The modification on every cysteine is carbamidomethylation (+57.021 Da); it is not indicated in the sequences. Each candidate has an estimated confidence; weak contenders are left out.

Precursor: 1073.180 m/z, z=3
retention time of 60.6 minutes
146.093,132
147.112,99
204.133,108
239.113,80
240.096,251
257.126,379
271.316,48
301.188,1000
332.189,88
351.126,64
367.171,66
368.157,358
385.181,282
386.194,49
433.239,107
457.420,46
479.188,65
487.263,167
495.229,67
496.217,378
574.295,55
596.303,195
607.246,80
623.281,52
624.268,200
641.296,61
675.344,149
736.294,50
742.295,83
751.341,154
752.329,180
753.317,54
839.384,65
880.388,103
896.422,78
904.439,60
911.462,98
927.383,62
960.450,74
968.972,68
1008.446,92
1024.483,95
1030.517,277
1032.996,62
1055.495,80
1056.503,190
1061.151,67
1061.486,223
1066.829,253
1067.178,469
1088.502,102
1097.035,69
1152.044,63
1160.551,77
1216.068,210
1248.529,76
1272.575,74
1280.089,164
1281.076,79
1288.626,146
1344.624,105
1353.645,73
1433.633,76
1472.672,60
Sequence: QQQQQQQQQQQQQQQQQQHVTSWPGK with an M+1 precursor
Certainty: outside chance
Also possible: QQQQQQQQQQQ(deam)QQQQQQQHVTSWPGK - outside chance; QQQQQQQQQQ(deam)QQQQQQQQHVTSWPGK - outside chance
Ions assigned (first sequence):
147.112 y1
204.133 y2
239.113 b2-H2O
240.096 b2-NH3
257.126 b2
301.188 y3
367.171 b3-H2O
368.157 b3-NH3
385.181 b3
487.263 y4
495.229 b4-H2O
496.217 b4-NH3
574.295 y5
623.281 b5-H2O
624.268 b5-NH3
641.296 b5
675.344 y6
751.341 b6-H2O
752.329 b6-NH3
880.388 b7-NH3
904.439 y15^2+
911.462 y8
1008.446 b8-NH3
1066.829 prec-H2O^3+
1067.178 prec-NH3^3+
1152.044 y19-NH3^2+
1160.551 y19^2+
1216.068 y20-NH3^2+
1280.089 y21-NH3^2+
1288.626 y21^2+

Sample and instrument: Source species: Homo sapiens. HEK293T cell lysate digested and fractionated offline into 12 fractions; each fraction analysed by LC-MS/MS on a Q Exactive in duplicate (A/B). Sample details: strain: HEK293T; material: cells; method: Q Exactive, data-dependent MS/MS. The proteins had been digested by trypsin. Fragmentation was done with HCD.